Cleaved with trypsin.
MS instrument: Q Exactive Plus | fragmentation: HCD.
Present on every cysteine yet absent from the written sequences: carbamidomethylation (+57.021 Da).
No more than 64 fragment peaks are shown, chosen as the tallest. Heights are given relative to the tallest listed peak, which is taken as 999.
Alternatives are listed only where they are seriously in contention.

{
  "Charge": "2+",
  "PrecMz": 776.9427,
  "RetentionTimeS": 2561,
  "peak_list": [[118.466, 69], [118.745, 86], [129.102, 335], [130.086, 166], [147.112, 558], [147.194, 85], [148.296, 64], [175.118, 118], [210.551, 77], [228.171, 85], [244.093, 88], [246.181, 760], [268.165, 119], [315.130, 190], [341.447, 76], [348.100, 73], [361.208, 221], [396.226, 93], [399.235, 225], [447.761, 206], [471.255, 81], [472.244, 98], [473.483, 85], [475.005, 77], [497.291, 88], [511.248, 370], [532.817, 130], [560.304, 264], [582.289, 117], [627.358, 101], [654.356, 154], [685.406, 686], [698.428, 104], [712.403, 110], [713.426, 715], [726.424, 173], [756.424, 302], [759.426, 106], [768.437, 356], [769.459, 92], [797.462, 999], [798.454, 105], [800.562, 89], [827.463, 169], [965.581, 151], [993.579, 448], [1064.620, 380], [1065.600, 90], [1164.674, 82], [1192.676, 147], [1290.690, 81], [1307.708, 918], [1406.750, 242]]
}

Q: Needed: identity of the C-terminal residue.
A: K, lysine.

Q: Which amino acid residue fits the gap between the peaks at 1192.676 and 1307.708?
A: The difference is 115.032, which corresponds to aspartate (D), residue mass 115.027.

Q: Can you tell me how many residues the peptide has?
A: 14 residues in total.

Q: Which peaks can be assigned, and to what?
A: 147.11 (y1 +K), 246.18 (y2 +V), 361.21 (y3 +D), 560.30 (y5 +AQ), 756.42 (y7 +PV), 827.46 (y8 +A), 627.36 (b5), 726.42 (b6 +V), 797.46 (b7 +A), 399.24 (b7++), 447.76 (b8++ +P), 993.58 (b9 +V), 497.29 (b9++), 1064.62 (b10 +A), 532.82 (b10++), 1192.68 (b11 +Q), 1307.71 (b12 +D), 654.36 (b12++), 129.10 (y1-H2O), 130.09 (y1-NH3), 228.17 (y2-H2O), 471.26 (y4-H2O), 472.24 (y4-NH3), 1290.69 (b12-NH3), 698.43 (a6), 768.44 (precursor-NH3++), 244.09 (int. QD), 268.17 (int. VAP), 315.13 (int. AQD), 396.23 (int. QVAP), 511.25 (int. PVAQD)

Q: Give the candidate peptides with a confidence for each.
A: RLQTQVAPVAQDVK, 99%

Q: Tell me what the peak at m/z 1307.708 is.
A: The identity of the m/z 1307.708 peak is b12: the first 12 residues (RLQTQVAPVAQD), charge 1+.

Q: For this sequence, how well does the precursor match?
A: The calculated value is m/z 776.9439, and the resulting error is -1.6 ppm.